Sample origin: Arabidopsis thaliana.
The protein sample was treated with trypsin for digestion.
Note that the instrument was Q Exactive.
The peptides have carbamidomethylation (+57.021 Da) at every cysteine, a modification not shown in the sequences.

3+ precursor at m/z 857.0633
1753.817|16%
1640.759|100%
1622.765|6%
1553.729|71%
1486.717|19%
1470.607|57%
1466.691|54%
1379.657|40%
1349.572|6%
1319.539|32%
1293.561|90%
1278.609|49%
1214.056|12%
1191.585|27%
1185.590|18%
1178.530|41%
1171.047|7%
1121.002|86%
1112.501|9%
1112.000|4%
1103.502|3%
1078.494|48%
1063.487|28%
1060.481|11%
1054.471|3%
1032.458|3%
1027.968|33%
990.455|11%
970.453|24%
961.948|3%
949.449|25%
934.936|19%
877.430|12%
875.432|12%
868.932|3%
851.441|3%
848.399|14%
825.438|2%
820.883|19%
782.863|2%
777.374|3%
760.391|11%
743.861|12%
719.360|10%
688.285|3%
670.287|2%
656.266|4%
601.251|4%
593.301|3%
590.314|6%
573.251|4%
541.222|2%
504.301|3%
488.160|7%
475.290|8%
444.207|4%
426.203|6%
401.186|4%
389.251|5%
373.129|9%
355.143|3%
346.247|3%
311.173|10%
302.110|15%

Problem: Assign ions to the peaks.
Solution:
- y3, 346.247
- y4, 475.290
- y5, 590.314
- y6, 719.360
- y7, 848.399
- y8, 949.449
- y9, 1078.494
- y10, 1191.585
- y11, 1278.609
- y12, 1379.657
- y13, 1466.691
- y14, 1553.729
- y14++, 777.374
- y15, 1640.759
- y15++, 820.883
- y16, 1753.817
- y16++, 877.430
- y17++, 934.936
- y18++, 970.453
- y19++, 1027.968
- y20++, 1063.487
- y21++, 1121.002
- y23++, 1214.056
- b5, 444.207
- b12, 1103.502
- y9-H2O, 1060.481
- y15-H2O, 1622.765
- y18-NH3++, 961.948
- y20-H2O++, 1054.471
- y21-H2O++, 1112.000
- y21-NH3++, 1112.501
- b4-H2O, 311.173
- b5-H2O, 426.203

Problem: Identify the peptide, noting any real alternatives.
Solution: AASVDADADLSSSTSLETEEDEKAK
ID confidence: near certain, 99%

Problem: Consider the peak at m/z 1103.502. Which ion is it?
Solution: m/z 1103.502 = b12; the first 12 residues (AASVDADADLSS), charge 1+.

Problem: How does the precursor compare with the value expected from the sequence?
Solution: The m/z should be 857.0594 in theory, so the error is +4.6 ppm.

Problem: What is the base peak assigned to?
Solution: Peak m/z 1640.759 -> y15: the last 15 residues (SSSTSLETEEDEKAK), charge 1+.

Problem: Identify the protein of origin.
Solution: Ferredoxin-thioredoxin reductase subunit A2, chloroplastic (FTRA2, Q8LBP6), residues 79 to 103.